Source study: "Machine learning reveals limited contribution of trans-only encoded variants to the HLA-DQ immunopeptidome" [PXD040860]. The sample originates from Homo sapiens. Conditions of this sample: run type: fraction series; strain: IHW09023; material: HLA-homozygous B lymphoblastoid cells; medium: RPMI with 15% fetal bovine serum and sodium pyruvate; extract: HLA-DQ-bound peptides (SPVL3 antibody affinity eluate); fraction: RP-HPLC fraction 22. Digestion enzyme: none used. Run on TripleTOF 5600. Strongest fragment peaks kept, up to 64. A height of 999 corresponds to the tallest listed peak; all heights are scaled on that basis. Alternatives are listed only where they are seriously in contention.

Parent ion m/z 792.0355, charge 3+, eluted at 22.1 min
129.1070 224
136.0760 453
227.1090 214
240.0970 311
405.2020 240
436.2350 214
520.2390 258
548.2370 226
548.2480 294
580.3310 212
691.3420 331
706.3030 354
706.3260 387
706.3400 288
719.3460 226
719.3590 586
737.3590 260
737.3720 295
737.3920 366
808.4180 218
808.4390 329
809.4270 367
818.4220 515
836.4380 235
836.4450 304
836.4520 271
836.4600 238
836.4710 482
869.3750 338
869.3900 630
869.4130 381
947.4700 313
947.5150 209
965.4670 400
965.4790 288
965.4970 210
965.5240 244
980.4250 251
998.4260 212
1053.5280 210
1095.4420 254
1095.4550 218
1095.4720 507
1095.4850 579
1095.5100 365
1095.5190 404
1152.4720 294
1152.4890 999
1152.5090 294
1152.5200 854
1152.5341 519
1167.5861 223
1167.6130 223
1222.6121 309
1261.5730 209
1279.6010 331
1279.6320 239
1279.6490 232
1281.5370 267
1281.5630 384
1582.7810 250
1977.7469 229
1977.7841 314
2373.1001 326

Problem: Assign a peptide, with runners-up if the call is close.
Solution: EPRAPWVEQEGPEYWDRET (confident, 99%)

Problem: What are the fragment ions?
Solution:
ion	m/z
y3	405.20
y4	520.24
y5	706.33
y6	869.38
y7	998.43
y8	1095.47
y8(2+)	548.24
y9	1152.49
y10	1281.54
b6	737.37
b7	836.44
b8	965.48
b10	1222.61
b11	1279.60
y7-18	980.43
b4-18	436.24
b6-18	719.36
b7-18	818.42
b8-18	947.47
b11-18	1261.57
a7	808.44
Imm-Y	136.08

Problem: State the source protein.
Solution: HLA class I histocompatibility antigen, C alpha chain (HLA-C, P10321), residues 70 to 88.

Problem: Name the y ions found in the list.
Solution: y3, y4, y5, y6, y7, y8, y9 and y10.